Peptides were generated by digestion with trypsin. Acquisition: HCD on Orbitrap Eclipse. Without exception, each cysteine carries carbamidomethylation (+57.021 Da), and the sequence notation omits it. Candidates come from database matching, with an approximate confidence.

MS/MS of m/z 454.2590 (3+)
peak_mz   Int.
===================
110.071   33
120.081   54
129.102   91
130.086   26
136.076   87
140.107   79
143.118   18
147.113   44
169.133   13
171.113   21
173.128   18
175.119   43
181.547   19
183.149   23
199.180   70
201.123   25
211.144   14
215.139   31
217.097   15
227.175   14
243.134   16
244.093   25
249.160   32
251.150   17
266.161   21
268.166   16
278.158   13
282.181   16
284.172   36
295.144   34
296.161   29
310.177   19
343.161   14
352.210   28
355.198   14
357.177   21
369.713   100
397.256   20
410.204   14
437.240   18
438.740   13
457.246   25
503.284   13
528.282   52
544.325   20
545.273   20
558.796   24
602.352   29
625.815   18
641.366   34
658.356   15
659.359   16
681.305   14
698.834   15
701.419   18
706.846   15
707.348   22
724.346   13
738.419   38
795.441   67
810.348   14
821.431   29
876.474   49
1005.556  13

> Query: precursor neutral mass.
Take the m/z, subtract 1.00728, multiply what remains by 3, and you get 1359.755 Da.

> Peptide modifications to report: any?
Yes (propionylation on K4).

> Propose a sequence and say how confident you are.
LIEK(+56.03)NYFLHK (fairly confident, 90%)

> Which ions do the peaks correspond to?
129.10: y1-H2O; 136.08: immonium Y; 199.18: a2; 120.08: immonium F; 147.11: y1; 284.17: y2; 110.07: immonium H; 821.43: y6; 130.09: y1-NH3; 558.80: y8-H2O^2; 266.16: y2-H2O; 397.26: y3; 544.33: y4; 227.18: b2; 1005.56: y7; 503.28: y7^2

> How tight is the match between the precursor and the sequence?
With a calculated m/z of 454.2590, the error comes to +0.1 ppm.

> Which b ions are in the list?
b2.